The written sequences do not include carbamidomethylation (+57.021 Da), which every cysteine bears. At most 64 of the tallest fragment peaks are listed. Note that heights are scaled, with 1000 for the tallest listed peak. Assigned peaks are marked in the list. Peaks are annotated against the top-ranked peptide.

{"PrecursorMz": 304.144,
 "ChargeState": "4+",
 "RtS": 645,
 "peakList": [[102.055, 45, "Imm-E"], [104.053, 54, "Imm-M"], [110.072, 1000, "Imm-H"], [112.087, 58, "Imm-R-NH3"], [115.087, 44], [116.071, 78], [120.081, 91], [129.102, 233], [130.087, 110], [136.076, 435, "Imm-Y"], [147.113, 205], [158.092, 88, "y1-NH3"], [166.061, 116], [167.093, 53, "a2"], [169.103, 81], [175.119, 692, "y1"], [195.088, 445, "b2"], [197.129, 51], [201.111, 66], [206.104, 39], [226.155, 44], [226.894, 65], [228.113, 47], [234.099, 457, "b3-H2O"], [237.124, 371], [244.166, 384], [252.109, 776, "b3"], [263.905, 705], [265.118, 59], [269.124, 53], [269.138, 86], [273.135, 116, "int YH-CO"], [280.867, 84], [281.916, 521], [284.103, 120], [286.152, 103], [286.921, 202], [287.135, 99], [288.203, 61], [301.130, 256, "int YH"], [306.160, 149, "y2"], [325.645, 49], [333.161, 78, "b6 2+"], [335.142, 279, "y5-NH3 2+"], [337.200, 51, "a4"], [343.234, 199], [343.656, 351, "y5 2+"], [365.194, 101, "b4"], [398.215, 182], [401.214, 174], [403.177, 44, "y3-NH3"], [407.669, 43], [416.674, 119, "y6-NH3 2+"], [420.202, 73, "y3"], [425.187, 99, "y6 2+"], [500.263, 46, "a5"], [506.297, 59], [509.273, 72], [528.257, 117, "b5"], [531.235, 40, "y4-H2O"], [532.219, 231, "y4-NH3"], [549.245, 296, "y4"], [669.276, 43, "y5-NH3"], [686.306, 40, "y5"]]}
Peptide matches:
* HGGLYHENMR (99%)
Molecular formula: C51H76N18O15S; Matched intensity: 58%; Cleavages seen: 8 of 9; Protein: Complement factor H (CFH, P08603); Precursor neutral mass: 1212.547 Da; Order taken from the database: H1-G2

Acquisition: Derived from Homo sapiens. Sample details: material: blood plasma; clinical group: obesity; extract: undepleted plasma digest. The proteins had been digested by trypsin. Fragmentation by HCD.